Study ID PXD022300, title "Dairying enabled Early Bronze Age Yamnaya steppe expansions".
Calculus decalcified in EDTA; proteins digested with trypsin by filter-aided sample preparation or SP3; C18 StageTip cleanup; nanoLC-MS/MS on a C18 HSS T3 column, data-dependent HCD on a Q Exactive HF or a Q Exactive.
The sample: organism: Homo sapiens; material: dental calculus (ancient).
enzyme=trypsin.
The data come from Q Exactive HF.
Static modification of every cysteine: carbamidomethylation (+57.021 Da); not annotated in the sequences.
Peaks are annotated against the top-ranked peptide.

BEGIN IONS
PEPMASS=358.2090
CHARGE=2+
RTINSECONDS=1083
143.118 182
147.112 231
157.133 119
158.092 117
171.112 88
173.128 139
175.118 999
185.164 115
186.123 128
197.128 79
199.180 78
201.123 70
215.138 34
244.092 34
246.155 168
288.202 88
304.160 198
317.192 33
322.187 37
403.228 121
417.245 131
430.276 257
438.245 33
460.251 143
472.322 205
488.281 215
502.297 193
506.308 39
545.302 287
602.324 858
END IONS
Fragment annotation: 143.118 [a2], 158.092 [y1-NH3], 171.112 [b2], 175.118 [y1], 246.155 [y2], 317.192 [y3], 430.276 [y4], 545.302 [y5], 602.324 [y6]
Putative peptide: IGDLAAR
Conf.: probable, 85%
Next best: LGGALQ(+0.98)R [unlikely, 5%]
Chemical formula: C30H54N10O10
Theoretical neutral mass: 714.4024 Da
Explained intensity: 55%
Bond coverage: 6 of 6
Residues whose order the peaks leave open: none